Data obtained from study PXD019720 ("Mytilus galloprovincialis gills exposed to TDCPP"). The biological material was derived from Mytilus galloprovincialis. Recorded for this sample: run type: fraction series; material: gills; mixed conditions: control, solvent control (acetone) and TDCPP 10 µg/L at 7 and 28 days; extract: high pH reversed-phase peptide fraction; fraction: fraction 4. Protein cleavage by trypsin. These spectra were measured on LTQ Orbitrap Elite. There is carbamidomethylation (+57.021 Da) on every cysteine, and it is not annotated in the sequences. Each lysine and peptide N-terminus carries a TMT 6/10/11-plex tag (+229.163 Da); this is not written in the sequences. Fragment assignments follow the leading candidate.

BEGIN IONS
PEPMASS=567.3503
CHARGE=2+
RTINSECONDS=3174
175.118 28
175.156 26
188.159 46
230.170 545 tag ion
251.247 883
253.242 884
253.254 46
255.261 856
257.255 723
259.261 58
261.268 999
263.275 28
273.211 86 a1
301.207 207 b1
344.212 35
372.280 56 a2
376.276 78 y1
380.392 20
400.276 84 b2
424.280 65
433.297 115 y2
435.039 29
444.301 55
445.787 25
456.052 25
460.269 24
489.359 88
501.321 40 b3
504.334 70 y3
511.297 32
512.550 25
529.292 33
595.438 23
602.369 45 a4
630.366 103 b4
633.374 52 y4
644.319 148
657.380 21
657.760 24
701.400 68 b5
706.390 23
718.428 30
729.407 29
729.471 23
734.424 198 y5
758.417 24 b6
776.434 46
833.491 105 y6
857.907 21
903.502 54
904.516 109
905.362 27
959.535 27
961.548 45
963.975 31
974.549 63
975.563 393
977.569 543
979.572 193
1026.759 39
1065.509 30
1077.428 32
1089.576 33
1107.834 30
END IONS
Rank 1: AVTEAGK [highly likely]
Formula: C44[13C]8H90N10[15N]2O15
Calculated monoisotopic mass: 1132.6858 Da
Mass error: +0.2 ppm
Explained intensity: 21%
Bond coverage: 6 of 6
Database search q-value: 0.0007
Protein: 3-hydroxyisobutyryl-CoA hydrolase, mitochondrial (MGAL_10B003007, A0A8B6DLS0)
Location: 105-111
Order taken from the database: none